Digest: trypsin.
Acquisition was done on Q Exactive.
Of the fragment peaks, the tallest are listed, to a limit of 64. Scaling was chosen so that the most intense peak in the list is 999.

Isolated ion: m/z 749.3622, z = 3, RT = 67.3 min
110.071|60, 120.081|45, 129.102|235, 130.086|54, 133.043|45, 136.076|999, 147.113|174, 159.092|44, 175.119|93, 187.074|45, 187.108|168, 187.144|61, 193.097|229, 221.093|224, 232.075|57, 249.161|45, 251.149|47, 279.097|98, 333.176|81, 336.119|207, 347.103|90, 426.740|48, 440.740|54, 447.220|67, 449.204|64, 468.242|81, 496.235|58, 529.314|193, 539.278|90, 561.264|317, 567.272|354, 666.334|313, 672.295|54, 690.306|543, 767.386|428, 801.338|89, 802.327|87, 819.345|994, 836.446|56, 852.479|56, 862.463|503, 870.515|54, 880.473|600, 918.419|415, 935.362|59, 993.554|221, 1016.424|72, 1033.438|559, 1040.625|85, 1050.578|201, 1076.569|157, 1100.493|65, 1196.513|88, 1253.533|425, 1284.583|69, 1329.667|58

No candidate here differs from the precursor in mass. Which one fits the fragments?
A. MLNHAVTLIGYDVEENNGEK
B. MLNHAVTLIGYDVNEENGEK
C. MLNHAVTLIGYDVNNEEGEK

Answer: A
Matched b and y ions by option: 18 for A, 16 for B and 15 for C.

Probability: 99%
Labelled peaks:
136.076	Imm-Y
819.345	y(7)
880.473	b(8)
1033.438	y(9)
690.306	y(6)
862.463	b(8)-H2O
767.386	b(7)
1253.533	y(11)
918.419	y(8)
567.272	b(5)
561.264	y(5)
666.334	b(6)
129.102	y(1)-H2O
193.097	internal GY-CO
221.093	internal GY
993.554	b(9)
336.119	internal GYD
1050.578	b(10)
147.113	y(1)
279.097	internal YD
539.278	a(5)
801.338	y(7)-H2O
1196.513	y(10)
802.327	y(7)-NH3
468.242	a(4)
333.176	y(3)
1016.424	y(9)-NH3
447.220	y(4)
449.204	internal IGYD
110.071	Imm-H
496.235	b(4)
852.479	a(8)
672.295	y(6)-H2O
440.740	b(8)++
130.086	y(1)-NH3
187.074	internal GE